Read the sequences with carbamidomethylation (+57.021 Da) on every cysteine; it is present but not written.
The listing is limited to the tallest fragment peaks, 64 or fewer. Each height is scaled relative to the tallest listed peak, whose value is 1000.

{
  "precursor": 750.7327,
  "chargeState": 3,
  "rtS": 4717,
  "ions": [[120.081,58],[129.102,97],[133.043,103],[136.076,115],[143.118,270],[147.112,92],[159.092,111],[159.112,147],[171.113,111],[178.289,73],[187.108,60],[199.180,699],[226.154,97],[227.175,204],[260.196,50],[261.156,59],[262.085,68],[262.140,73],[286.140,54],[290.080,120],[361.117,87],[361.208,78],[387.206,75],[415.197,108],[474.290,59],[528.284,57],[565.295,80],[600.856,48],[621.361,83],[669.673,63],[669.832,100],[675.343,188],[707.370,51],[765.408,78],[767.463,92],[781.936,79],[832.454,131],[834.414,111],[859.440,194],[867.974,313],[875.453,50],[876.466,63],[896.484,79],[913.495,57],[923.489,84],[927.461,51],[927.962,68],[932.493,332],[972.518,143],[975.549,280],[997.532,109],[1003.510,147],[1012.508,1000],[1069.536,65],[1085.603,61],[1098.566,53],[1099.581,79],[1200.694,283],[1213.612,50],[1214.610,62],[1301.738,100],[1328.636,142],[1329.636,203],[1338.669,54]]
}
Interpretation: LICEATNFTPKPITVSW(diox)LK
Estimated probability: 85%
Mods: dioxidation on W17 | Formula: C103H164N24O30S | Calculated monoisotopic mass: 2249.1766 Da | Mass error: -0.1 ppm
Ions assigned:
  120.081 imm(F)
  129.102 y1-H2O
  133.043 imm(C(cam))
  147.112 y1
  159.092 imm(W)
  159.112 internal VS-CO
  187.108 internal VS
  199.180 a2
  226.154 internal PK
  227.175 b2
  260.196 y2
  262.085 internal CE-CO
  290.080 internal CE
  361.117 internal CEA
  387.206 b3
  565.295 y4
  600.856 y10++
  675.343 y17+++
  765.408 y6
  781.936 y13++
  832.454 y14++
  867.974 y15++
  923.489 y16-H2O++
  932.493 y16++
  975.549 y8
  1003.510 y17-H2O++
  1012.508 y17++
  1200.694 y10
  1301.738 y11

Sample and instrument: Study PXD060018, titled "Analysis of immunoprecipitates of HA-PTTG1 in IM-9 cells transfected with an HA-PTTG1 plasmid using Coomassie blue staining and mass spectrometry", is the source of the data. The sample derives from Homo sapiens. Recorded for this sample: strain: IM-9; material: cells; genotype: overexpression of HA-PTTG1; treatment: anti-HA immunoprecipitation (bait HA-PTTG1); extract: anti-HA agarose immunoprecipitate, SDS-PAGE gel bands. Digestion: trypsin. Mass spectrometer LTQ Orbitrap, fragmentation HCD.